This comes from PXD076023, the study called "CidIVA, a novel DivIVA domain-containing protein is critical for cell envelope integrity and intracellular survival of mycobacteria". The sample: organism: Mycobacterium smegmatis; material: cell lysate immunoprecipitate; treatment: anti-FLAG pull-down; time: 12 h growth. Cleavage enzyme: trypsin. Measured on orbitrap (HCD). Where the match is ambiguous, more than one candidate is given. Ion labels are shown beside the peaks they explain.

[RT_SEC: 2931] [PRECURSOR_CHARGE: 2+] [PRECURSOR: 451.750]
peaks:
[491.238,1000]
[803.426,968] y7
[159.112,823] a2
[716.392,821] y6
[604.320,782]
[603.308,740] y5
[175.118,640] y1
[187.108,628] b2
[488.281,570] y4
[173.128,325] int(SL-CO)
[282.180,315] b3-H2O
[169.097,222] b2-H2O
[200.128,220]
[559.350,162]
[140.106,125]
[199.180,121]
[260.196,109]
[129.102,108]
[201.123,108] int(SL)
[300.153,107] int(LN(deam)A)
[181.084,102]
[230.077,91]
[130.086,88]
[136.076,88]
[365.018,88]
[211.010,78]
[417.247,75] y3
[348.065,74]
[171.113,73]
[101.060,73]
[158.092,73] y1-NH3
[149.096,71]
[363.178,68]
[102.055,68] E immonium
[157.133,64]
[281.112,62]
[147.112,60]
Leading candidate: VSLN(deam)ALER - very high, 99%
Monoisotopic mass: 901.4869 Da
Bond coverage: 6 of 7
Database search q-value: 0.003
Residues whose order the peaks leave open: L6-E7